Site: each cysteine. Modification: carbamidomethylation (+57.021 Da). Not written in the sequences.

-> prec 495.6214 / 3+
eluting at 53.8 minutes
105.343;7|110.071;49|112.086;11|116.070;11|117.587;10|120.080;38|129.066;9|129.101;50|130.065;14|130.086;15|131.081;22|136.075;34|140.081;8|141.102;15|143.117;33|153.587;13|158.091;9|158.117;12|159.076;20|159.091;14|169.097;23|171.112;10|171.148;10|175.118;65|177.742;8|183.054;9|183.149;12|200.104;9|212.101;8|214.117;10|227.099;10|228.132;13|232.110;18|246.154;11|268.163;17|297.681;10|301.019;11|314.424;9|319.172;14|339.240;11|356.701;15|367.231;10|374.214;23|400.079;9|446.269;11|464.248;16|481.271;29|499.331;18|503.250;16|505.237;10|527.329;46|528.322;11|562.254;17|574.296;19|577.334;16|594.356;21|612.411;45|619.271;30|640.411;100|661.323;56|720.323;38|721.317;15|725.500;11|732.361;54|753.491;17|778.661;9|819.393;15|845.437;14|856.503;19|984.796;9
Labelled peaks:
b6+ 640.411
y1+ 175.118
y6+ 661.323
y7+ 732.361
b5+ 527.329
y3+ 374.214
y5+ 574.296
a5+ 499.331
b7+ 753.491
y4+ 503.250
y8+ 845.437
immonium R-NH3 112.086
a7+ 725.500
y2+ 246.154
y1-NH3+ 158.091
Best candidate: RLGSLIIASAEQAR 99%
PTMs: none
Molecular formula: C63H113N21O20
Theoretical neutral mass: 1483.8471 Da
Bonds covered: 9 of 13
Taxon: Nitrospira moscoviensis
Observed mass: 1483.842 Da
Order not shown by the fragments: R1-L5

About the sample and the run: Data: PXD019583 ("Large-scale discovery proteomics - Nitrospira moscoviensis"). The sample was obtained from Nitrospira moscoviensis. Deep discovery proteomics of the nitrite-oxidizing bacterium Nitrospira moscoviensis grown on nitrite in a membrane bioreactor, to confirm expression of a genome-scale metabolic model. A soluble/whole-cell protein digest was split into 8 high pH reversed-phase fractions, and a membrane protein fraction was digested with five protease schemes; each was injected in duplicate. Conditions of this sample: run type: fraction series; strain: M-1; genome: NZ_CP011801.1; material: cells; medium: NOB mineral salts medium with nitrite; setting: membrane bioreactor, steady state; extract: soluble protein fraction, high pH reversed-phase fractionated; fraction: high pH fraction 6. Protease: trypsin. Acquisition instrument: Q Exactive.